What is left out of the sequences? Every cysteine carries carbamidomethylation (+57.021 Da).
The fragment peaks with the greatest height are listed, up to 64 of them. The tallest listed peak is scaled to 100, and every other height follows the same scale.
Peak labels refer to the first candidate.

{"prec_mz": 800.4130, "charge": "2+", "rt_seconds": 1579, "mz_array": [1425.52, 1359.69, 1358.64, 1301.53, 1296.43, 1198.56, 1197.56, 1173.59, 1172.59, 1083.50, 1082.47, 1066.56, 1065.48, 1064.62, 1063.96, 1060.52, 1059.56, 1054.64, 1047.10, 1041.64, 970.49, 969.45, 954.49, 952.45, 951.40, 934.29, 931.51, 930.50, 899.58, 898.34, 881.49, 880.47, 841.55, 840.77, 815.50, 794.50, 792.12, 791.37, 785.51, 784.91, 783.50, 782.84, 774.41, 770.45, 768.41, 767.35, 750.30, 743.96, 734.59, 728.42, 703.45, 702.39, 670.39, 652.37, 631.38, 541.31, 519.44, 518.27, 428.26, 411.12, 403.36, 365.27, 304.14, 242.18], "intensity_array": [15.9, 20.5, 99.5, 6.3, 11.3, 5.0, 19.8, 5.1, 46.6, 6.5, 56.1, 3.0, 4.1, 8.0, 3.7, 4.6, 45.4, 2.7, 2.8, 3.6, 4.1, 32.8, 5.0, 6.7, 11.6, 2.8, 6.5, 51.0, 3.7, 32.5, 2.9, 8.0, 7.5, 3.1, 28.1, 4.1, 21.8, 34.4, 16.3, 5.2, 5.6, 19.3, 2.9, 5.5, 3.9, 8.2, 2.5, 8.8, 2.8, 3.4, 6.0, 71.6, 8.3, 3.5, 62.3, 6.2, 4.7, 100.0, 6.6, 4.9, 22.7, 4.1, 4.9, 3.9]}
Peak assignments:
242.18 → b2
304.14 → y2
403.36 → y3
411.12 → b4-NH3
428.26 → b4
518.27 → y4
519.44 → y4 iso1
541.31 → b5
631.38 → y5
652.37 → b6-H2O
670.39 → b6
702.39 → y6
703.45 → y6 iso1
743.96 → y13++
767.35 → b7-H2O
785.51 → b7
791.37 → parent-H2O++
815.50 → y7
880.47 → b8-H2O
898.34 → b8
930.50 → y8
931.51 → y8 iso1
951.40 → b9-H2O
969.45 → b9
970.49 → b9 iso1
1041.64 → y9-H2O
1054.64 → a10
1059.56 → y9
1060.52 → y9 iso1
1064.62 → b10-H2O
1082.47 → b10
1083.50 → b10 iso1
1172.59 → y10
1173.59 → y10 iso1
1197.56 → b11
1198.56 → b11 iso1
1301.53 → y11
1358.64 → y12
1359.69 → y12 iso1
Call: LQGELEDLAIDVER [firm, 99%]
Modifications: none
Formula: C68H114N18O26
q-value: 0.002
Precursor neutral mass: 1598.811 Da
Stretches of unproven order: E13-R14

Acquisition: The analysed material came from Doryteuthis pealeii. Sample conditions: extract: SDS-PAGE in-gel tryptic digest. Digestion enzyme: trypsin. Fragmentation was carried out by CID, with LTQ Orbitrap as the instrument. Fragments were measured at unit resolution, so match them within 0.5 m/z.